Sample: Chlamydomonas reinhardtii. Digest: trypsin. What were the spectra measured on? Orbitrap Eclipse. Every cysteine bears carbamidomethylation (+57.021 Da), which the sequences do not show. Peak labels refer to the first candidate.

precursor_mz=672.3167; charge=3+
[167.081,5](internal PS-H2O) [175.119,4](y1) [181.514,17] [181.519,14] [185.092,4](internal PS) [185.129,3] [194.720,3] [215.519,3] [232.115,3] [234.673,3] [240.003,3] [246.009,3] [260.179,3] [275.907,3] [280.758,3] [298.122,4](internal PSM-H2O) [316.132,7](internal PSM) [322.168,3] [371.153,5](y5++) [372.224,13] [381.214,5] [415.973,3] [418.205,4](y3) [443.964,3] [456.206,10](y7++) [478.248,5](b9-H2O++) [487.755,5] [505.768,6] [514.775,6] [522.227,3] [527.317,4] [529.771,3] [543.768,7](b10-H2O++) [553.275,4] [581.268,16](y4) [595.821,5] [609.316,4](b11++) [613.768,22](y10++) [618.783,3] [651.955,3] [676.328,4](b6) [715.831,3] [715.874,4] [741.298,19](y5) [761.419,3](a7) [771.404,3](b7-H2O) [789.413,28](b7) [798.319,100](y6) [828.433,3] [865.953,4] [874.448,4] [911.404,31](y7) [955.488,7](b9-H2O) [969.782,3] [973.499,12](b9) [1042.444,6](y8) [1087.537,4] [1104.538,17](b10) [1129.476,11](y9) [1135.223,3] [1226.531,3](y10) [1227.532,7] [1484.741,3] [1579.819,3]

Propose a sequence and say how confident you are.
FDKPTSLPSMLGCYNER, probability 99%

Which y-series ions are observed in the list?
y1, y3, y4, y5, y6, y7, y8, y9 and y10.

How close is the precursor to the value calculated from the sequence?
That is an error of -0.3 ppm, since the calculated m/z is 672.3169.

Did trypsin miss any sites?
None were missed.